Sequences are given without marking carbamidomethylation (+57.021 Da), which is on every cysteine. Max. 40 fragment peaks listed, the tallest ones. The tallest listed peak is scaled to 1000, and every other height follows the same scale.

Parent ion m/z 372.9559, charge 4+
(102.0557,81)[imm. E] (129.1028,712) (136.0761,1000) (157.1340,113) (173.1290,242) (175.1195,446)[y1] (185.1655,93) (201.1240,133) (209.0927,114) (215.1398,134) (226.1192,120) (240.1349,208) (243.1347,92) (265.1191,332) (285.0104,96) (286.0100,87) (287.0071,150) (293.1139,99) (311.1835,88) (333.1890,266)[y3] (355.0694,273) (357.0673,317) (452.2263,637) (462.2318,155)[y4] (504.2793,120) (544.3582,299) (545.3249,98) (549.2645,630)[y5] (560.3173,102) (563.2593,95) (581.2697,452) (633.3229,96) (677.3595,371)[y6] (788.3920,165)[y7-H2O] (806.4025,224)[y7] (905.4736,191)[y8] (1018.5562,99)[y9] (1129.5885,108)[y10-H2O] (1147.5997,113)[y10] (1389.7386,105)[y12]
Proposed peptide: VNKELVEKSEASR (confidence 99%)
PTMs: none
Molecular formula: C62H109N19O23
Matched intensity: 32%
Bonds covered: 10 of 12
Order taken from the database: N2-K3, A11-S12

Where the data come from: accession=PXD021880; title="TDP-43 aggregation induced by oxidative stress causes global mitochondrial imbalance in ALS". This one is from Mus musculus. Protease for the digest: trypsin. Measured on Q Exactive HF. Peaks come from MaxQuant's processed lists, in which most multiply charged fragments are given as 1+.